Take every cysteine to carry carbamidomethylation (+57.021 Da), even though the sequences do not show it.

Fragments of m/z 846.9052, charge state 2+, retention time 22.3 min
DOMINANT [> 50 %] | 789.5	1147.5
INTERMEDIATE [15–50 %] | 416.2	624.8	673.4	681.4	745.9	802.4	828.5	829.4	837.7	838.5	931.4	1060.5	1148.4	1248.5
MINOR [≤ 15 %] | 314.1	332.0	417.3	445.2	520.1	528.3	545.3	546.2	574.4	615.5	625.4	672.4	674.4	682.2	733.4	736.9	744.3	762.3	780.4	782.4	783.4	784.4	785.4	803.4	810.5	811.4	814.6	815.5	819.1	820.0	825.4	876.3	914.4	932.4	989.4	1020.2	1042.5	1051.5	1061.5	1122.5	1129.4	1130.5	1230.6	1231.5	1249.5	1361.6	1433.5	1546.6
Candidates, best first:
* DSELTSEEEQERLK, probability 0.90
Elemental formula: C68H113N19O31; Theoretical neutral mass: 1691.7850 Da; Explained intensity: 72%; Cleavages seen: 13 of 13; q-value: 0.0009; Observed mass: 1691.796 Da; Cleavage: one end was not made by the enzyme; Residues whose order the peaks leave open: none
Peak labels: 314.1 [b3-H2O]; 332.0 [b3]; 416.2 [y3]; 445.2 [b4]; 545.3 [y4]; 546.2 [b5]; 574.4 [y9²⁺]; 624.8 [y10²⁺]; 673.4 [y5]; 674.4 [y5 isotope]; 681.4 [y11²⁺]; 744.3 [b7-H2O]; 745.9 [y12²⁺]; 762.3 [b7]; 780.4 [y13-H2O²⁺]; 789.5 [y13²⁺]; 802.4 [y6]; 803.4 [y6 isotope]; 837.7 [precursor-H2O²⁺]; 914.4 [y7-NH3]; 931.4 [y7]; 932.4 [y7 isotope]; 1020.2 [b9]; 1042.5 [y8-H2O]; 1060.5 [y8]; 1061.5 [y8 isotope]; 1129.4 [y9-H2O]; 1147.5 [y9]; 1148.4 [b10]; 1230.6 [y10-H2O]; 1248.5 [y10]; 1249.5 [y10 isotope]; 1361.6 [y11]; 1433.5 [b12]; 1546.6 [b13]

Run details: Experimental condition: run type: standard; material: synthetic tryptic peptide pool. Acquisition: CID on Orbitrap Fusion ETD. MS2 resolution: low (0.5 m/z tolerance). Source: synthetic peptides.